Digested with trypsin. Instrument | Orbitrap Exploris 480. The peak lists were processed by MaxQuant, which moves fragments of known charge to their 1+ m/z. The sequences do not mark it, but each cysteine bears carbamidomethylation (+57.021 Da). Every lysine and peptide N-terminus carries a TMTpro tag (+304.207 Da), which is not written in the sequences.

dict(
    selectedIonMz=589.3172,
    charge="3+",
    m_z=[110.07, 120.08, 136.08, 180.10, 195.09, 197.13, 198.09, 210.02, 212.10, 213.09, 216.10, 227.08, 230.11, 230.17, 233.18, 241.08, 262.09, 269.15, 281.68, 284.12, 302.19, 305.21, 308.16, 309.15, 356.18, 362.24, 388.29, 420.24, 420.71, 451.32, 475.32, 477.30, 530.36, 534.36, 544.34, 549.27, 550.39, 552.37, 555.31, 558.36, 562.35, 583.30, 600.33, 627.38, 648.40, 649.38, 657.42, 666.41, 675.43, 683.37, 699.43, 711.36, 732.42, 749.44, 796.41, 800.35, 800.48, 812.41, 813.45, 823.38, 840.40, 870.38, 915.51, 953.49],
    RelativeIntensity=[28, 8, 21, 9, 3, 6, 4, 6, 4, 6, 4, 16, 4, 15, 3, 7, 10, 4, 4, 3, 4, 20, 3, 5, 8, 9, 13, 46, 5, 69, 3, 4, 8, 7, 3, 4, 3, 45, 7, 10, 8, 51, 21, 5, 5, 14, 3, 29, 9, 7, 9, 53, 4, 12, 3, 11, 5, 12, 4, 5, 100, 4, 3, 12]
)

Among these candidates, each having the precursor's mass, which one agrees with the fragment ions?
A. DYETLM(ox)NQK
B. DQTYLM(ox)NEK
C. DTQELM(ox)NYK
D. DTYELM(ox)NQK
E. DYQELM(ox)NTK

DYQELM(ox)NTK, choice E. The counts of b and y ions that match are 3 for A, 3 for B, 2 for C, 2 for D and 9 for E.

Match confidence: high
Fragment annotation:
y1	451.32
y2	552.37
y3	666.41
y4	813.45
b1	420.24
b2	583.30
b3	711.36
b4	840.40
b5	953.49
y2-H2O	534.36
y3-H2O	648.40
y3-NH3	649.38
y4-CH4SO	749.44
y4-NH3	796.41
b4-NH3	823.38
a2	555.31
a3	683.37
a4	812.41
internal NT-H2O	198.09
internal NT	216.10
internal M(ox)N	262.09
imm Y	136.08
cleaved tag	305.21